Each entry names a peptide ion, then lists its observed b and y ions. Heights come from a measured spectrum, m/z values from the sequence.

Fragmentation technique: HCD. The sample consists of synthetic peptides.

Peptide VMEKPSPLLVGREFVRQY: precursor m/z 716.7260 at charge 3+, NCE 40
104.051 [60] (Imm-M), 182.081 [50] (y(1)), 231.116 [170] (b(2)), 310.140 [20] (y(2)), 360.159 [20] (b(3)), 466.241 [40] (y(3)),
527.775 [20] (y(8) 2+), 565.309 [20] (y(4)), 577.309 [30] (y(9) 2+), 633.851 [40] (y(10) 2+), 690.393 [20] (y(11) 2+), 712.378 [50] (y(5)),
738.920 [160] (y(12) 2+), 782.436 [140] (y(13) 2+), 830.962 [999] (y(14) 2+), 841.420 [40] (y(6)), 895.010 [140] (y(15) 2+), 959.531 [120] (y(16) 2+),
1025.051 [30] (y(17) 2+), 1054.543 [20] (y(8)), 1153.611 [10] (y(9))

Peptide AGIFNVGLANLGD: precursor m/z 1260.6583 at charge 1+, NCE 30
242.150 [417] (b(3)), 304.150 [132] (y(3)), 418.193 [209] (y(4)), 503.261 [285] (b(5)), 602.330 [999] (b(6)), 659.336 [560] (y(7)),
758.404 [198] (y(8)), 772.435 [373] (b(8)), 843.472 [351] (b(9)), 1070.599 [384] (b(11))

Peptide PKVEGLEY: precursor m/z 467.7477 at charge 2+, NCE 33
182.081 [999] (y(1)), 226.155 [270] (b(2)), 311.124 [30] (y(2)), 312.689 [30] (b(6) 2+), 325.223 [100] (b(3)), 377.211 [60] (b(7) 2+),
454.266 [110] (b(4)), 511.287 [70] (b(5)), 624.372 [380] (b(6)), 753.414 [240] (b(7)), 837.435 [30] (y(7))

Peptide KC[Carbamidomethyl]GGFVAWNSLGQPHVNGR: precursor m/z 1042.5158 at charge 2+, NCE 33
175.119 [180] (y(1)), 232.140 [60] (y(2)), 346.183 [290] (y(3)), 445.252 [140] (y(4)), 550.244 [160] (b(5)), 649.313 [230] (b(6)),
679.363 [999] (y(6)), 720.350 [250] (b(7)), 807.422 [70] (y(7)), 864.443 [390] (y(8)), 906.429 [80] (b(8)), 977.528 [160] (y(9)),
978.468 [160] (y(18) 2+), 1064.560 [290] (y(10)), 1178.603 [509] (y(11)), 1364.682 [410] (y(12)), 1405.668 [150] (b(13)), 1435.719 [430] (y(13))

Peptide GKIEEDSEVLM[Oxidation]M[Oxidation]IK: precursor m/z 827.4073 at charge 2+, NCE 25
147.113 [200] (y(1)), 186.124 [999] (b(2)), 260.197 [100] (y(2)), 299.208 [549] (b(3)), 407.232 [260] (y(3)), 428.250 [410] (b(4)),
554.268 [350] (y(4)), 557.293 [320] (b(5)), 624.295 [80] (b(11) 2+), 667.352 [490] (y(5)), 672.320 [430] (b(6)), 697.813 [130] (b(12) 2+),
734.849 [150] (y(12) 2+), 754.355 [100] (b(13) 2+), 759.352 [90] (b(7)), 766.420 [300] (y(6)), 798.897 [130] (y(13) 2+), 888.395 [200] (b(8)),
895.463 [180] (y(7)), 982.495 [539] (y(8)), 987.463 [360] (b(9)), 1097.522 [569] (y(9)), 1100.547 [260] (b(10)), 1226.564 [599] (y(10)),
1247.582 [140] (b(11)), 1355.607 [699] (y(11)), 1394.618 [80] (b(12)), 1468.691 [400] (y(12)), 1507.702 [130] (b(13))